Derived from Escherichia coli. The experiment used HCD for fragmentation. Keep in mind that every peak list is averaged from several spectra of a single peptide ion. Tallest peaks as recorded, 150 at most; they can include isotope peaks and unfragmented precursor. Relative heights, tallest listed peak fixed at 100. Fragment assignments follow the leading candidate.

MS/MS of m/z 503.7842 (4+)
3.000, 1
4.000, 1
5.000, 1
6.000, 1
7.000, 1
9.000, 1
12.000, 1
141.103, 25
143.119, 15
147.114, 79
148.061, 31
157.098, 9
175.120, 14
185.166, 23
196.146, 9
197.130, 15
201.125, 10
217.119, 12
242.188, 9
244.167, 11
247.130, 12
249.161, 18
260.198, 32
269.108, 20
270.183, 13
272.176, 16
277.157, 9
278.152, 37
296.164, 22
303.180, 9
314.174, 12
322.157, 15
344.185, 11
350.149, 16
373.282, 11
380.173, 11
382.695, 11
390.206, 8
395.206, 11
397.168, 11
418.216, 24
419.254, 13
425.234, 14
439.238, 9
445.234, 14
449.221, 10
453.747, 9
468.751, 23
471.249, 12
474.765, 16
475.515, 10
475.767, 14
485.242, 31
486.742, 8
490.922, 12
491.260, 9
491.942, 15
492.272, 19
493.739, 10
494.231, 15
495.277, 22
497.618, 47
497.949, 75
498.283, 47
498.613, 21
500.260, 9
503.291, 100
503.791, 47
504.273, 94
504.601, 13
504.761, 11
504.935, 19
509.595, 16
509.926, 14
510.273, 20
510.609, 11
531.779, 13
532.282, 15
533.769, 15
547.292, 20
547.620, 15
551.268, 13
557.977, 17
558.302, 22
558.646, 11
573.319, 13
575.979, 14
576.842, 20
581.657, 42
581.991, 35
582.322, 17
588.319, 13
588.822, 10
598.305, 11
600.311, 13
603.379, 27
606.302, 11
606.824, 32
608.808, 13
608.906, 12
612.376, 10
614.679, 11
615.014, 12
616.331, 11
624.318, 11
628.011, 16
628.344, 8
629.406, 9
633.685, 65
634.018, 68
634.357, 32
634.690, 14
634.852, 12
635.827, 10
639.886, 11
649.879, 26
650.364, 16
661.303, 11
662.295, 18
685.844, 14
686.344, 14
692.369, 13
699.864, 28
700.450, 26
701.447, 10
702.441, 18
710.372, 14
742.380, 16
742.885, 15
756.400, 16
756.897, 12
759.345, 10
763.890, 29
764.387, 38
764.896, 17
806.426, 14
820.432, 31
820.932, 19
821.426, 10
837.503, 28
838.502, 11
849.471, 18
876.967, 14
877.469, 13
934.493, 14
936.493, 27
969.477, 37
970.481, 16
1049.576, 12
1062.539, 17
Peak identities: y1 +K (147.114), y2 +L (260.198), y3 +L (373.282), y5 +QQ (629.406), y6 +A (700.450), y7 +H (837.503), y7^2+ (419.254), y14^3+ (557.977), y15^3+ +A (581.657), y16^3+ +V (614.679), y17^3+ +G (633.685), y17^4+ (475.515), b3 +LGV (270.183), b8^2+ (439.238), b9^2+ +A (474.765), b11^2+ +VQ (588.319), b13^2+ +HA (692.369), b14^2+ +Q (756.400), b15^2+ +Q (820.432), b15^3+ (547.292), b16^2+ +L (876.967), y5-NH3 (612.376), a2 (143.119), a3 (242.188), parent^4+ (503.791), y17^4+ 13C (475.767), b15^3+ 13C (547.620), y14^3+ 13C (558.302), y14^3+ 13C2 (558.646), y15^3+ 13C (581.991), y15^3+ 13C2 (582.322), b11^2+ 13C (588.822), y16^3+ 13C (615.014), y17^3+ 13C (634.018), y17^3+ 13C2 (634.357), y17^3+ 13C3 (634.690), y6 13C (701.447), b14^2+ 13C (756.897), b15^2+ 13C (820.932), b15^2+ 13C2 (821.426), y7 13C (838.502), b16^2+ 13C (877.469)
What it could be: {"LGVAHRQDAVQHAQQLLK": 0.99}
PTMs: none
Molecular formula: C87H146N30O25
Calculated monoisotopic mass: 2011.1075 Da
Intensity explained: 32%
Protein's organism: Escherichia coli
Order not shown by the fragments: H5-D8, V10-Q11